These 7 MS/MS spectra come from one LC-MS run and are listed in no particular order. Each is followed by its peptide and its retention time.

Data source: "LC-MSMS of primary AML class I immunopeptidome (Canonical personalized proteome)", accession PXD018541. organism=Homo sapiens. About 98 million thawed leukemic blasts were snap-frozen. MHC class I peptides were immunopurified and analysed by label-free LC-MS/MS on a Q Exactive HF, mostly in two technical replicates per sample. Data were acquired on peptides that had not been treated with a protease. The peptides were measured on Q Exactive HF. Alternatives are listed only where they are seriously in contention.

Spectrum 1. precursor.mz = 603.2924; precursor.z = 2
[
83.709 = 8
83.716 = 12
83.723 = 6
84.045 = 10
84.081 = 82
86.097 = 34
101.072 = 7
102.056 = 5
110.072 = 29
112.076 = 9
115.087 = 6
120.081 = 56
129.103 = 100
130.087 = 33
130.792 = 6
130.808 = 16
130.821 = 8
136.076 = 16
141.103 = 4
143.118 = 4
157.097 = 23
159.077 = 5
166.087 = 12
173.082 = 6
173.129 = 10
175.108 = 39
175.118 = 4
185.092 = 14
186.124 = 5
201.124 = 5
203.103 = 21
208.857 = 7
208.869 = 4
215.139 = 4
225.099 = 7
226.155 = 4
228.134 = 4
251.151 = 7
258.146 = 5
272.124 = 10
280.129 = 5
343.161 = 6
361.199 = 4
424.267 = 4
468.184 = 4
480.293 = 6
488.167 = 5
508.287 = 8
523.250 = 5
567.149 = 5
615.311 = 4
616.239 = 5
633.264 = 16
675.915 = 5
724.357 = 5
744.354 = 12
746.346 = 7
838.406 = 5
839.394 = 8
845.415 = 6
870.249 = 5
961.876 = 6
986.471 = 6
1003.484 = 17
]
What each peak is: 166.087 -> y(1), 280.129 -> y(2), 633.264 -> y(5), 746.346 -> y(6), 845.415 -> y(7), 1003.484 -> y(9), 203.103 -> b(2), 616.239 -> y(5)-NH3, 185.092 -> b(2)-H2O, 272.124 -> b(3)-H2O, 343.161 -> b(4)-H2O, 175.108 -> a(2), 258.146 -> internal-SAV, 468.184 -> internal-HSEN, 84.045 -> E-H2O immonium, 86.097 -> L/I immonium, 102.056 -> E immonium, 110.072 -> H immonium, 120.081 -> F immonium
Interpretation: TTSAVIHSENF [confident]
Eluted at 51.1 min

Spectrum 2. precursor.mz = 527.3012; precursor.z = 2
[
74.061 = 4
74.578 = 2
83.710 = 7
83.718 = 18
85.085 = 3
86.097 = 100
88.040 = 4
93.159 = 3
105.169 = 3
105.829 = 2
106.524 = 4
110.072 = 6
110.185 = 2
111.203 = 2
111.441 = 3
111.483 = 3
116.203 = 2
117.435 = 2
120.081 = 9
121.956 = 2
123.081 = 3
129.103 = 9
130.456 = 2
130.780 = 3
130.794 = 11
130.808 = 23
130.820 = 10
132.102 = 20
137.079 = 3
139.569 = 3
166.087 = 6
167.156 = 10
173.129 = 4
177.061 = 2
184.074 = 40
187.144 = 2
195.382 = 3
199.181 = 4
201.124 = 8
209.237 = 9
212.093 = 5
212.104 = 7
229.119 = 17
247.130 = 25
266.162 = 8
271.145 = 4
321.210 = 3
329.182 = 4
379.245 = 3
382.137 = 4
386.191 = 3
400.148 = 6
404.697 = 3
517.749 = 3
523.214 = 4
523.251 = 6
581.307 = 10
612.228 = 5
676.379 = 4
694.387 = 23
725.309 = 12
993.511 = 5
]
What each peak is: 132.102 -> y(1), 247.130 -> y(2), 266.162 -> b(2), 581.307 -> b(5), 694.387 -> b(6), 229.119 -> y(2)-H2O, 676.379 -> b(6)-H2O, 86.097 -> L/I immonium, 88.040 -> D immonium, 110.072 -> H immonium
Interpretation: KHSEVLIDL [confident]
Eluted at 74.0 min

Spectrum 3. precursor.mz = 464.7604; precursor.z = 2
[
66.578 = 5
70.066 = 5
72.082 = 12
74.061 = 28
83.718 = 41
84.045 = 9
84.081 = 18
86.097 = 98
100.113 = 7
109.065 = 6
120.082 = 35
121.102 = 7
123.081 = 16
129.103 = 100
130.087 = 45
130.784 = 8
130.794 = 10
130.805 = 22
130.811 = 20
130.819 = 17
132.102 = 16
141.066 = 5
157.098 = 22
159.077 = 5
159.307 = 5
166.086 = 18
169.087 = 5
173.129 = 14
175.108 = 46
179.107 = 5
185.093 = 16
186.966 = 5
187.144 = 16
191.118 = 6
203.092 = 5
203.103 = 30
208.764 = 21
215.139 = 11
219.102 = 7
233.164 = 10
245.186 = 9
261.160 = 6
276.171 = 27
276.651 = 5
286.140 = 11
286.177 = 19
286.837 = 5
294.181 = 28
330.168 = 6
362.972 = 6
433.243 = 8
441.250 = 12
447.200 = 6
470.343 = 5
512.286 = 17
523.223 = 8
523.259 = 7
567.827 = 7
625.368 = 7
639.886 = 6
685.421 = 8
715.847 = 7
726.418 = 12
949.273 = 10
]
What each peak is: 166.086 -> y(1), 294.181 -> y(2), 441.250 -> y(3), 512.286 -> y(4), 625.368 -> y(5), 726.418 -> y(6), 203.103 -> b(2), 276.171 -> y(2)-H2O, 185.093 -> b(2)-H2O, 286.140 -> b(3)-H2O, 74.061 -> a(1), 175.108 -> a(2), 286.177 -> internal-TLA, 433.243 -> internal-TLAF, 84.081 -> K-NH3 immonium, 86.097 -> L/I immonium, 120.082 -> F immonium
Interpretation: TTTLAFKF [confident]
Eluted at 86.4 min

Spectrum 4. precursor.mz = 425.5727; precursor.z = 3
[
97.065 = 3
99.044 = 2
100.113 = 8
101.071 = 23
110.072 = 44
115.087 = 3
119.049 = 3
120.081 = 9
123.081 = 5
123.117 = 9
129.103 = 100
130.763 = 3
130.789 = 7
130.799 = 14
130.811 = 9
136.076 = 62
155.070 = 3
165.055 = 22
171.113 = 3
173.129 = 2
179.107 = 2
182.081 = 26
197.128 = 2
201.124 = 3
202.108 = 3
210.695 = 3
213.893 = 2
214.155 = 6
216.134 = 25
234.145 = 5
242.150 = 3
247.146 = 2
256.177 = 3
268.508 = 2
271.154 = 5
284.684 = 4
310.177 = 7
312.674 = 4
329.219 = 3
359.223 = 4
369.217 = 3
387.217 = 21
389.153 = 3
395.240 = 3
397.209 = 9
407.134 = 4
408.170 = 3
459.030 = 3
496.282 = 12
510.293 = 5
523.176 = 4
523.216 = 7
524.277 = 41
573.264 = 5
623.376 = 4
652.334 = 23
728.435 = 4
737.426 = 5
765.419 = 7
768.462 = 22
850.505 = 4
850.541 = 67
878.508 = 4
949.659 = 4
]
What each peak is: 182.081 -> y(1), 310.177 -> y(2), 397.209 -> y(3), 510.293 -> y(4), 623.376 -> y(5), 256.177 -> b(2), 387.217 -> b(3), 524.277 -> b(4), 652.334 -> b(5), 765.419 -> b(6), 878.508 -> b(7), 120.081 -> b(2)-NH3^2, 359.223 -> a(3), 496.282 -> a(4), 737.426 -> a(6), 850.505 -> a(7), 329.219 -> internal-ISK, 101.071 -> Q immonium, 110.072 -> H immonium, 136.076 -> Y immonium
Interpretation: RVMHQIISKY [confident]
Eluted at 38.7 min

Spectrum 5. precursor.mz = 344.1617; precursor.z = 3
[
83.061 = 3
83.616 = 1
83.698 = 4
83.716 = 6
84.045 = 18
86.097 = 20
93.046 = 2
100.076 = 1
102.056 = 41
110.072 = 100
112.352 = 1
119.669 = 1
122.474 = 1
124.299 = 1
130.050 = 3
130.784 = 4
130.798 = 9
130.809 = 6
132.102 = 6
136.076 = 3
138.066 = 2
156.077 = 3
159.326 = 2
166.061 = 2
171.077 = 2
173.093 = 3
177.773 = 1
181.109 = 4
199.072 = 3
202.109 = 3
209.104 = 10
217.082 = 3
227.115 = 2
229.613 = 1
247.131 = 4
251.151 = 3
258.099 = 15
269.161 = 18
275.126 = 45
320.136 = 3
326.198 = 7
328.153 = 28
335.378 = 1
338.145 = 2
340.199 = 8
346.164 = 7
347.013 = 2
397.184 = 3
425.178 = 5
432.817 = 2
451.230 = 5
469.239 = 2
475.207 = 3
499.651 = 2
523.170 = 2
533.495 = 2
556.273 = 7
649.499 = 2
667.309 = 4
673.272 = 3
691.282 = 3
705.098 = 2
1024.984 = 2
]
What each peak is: 132.102 -> y(1), 269.161 -> y(2), 340.199 -> y(3), 469.239 -> y(4), 556.273 -> y(5), 275.126 -> b(2), 138.066 -> b(2)^2, 346.164 -> b(3), 475.207 -> b(4), 691.282 -> b(6), 251.151 -> y(2)-H2O, 451.230 -> y(4)-H2O, 667.309 -> y(6)-H2O, 328.153 -> b(3)-H2O, 673.272 -> b(6)-H2O, 247.131 -> a(2), 181.109 -> internal-HA-CO, 199.072 -> internal-ES-H2O, 209.104 -> internal-HA, 217.082 -> internal-ES, 320.136 -> internal-HAE-H2O, 338.145 -> internal-HAE, 425.178 -> internal-HAES, 84.045 -> E-H2O immonium, 86.097 -> L/I immonium, 102.056 -> E immonium, 110.072 -> H immonium
Interpretation: HHAESEAHL [confident]
Eluted at 15.6 min

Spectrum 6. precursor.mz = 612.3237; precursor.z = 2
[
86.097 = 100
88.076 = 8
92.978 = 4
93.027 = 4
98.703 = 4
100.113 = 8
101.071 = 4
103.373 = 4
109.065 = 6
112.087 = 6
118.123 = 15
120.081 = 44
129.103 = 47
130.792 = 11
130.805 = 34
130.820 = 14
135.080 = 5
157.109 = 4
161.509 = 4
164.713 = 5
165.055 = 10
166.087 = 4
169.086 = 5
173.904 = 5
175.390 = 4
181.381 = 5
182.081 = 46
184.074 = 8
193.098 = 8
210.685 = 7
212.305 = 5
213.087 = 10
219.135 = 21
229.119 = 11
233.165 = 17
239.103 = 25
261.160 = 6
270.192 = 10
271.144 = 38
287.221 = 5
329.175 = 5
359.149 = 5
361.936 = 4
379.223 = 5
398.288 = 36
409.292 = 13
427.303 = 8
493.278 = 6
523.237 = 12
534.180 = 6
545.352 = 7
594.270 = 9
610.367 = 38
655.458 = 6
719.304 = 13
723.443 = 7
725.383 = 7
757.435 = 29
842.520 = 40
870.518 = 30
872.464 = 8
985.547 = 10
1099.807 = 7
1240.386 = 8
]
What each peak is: 182.081 -> y(1), 239.103 -> y(2), 270.192 -> b(2), 398.288 -> b(3), 610.367 -> b(5), 757.435 -> b(6), 379.223 -> b(6)^2, 870.518 -> b(7), 985.547 -> b(8), 493.278 -> b(8)^2, 842.520 -> a(7), 213.087 -> internal-PD, 229.119 -> internal-ID, 233.165 -> internal-FI-CO, 261.160 -> internal-FI, 86.097 -> L/I immonium, 112.087 -> R-NH3 immonium, 120.081 -> F immonium
Interpretation: RLKPDFIDGY [confident]
Eluted at 66.2 min

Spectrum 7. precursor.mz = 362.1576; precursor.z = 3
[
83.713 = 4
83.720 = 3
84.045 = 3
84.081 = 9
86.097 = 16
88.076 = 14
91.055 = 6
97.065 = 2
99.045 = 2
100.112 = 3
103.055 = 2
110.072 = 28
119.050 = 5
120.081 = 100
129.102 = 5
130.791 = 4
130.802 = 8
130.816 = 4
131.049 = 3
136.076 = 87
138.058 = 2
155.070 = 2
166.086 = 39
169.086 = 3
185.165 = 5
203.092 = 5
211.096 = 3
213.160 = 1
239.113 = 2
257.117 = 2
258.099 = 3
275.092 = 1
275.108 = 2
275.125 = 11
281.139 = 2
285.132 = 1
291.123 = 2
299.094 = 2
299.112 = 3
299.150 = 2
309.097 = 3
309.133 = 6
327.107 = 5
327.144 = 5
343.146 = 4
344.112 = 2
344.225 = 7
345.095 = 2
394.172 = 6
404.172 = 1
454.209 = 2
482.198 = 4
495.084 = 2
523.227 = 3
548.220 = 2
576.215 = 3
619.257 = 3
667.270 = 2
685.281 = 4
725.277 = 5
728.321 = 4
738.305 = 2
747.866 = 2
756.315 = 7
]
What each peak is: 166.086 -> y(1), 275.125 -> b(2), 257.117 -> b(4)^2, 685.281 -> b(6), 343.146 -> b(6)^2, 756.315 -> b(7), 394.172 -> b(3)-H2O, 667.270 -> b(6)-H2O, 738.305 -> b(7)-H2O, 728.321 -> a(7), 239.113 -> internal-HT, 110.072 -> H immonium, 120.081 -> F immonium, 136.076 -> Y immonium
Interpretation: HHHTDGAYF [confident]
Eluted at 32.6 min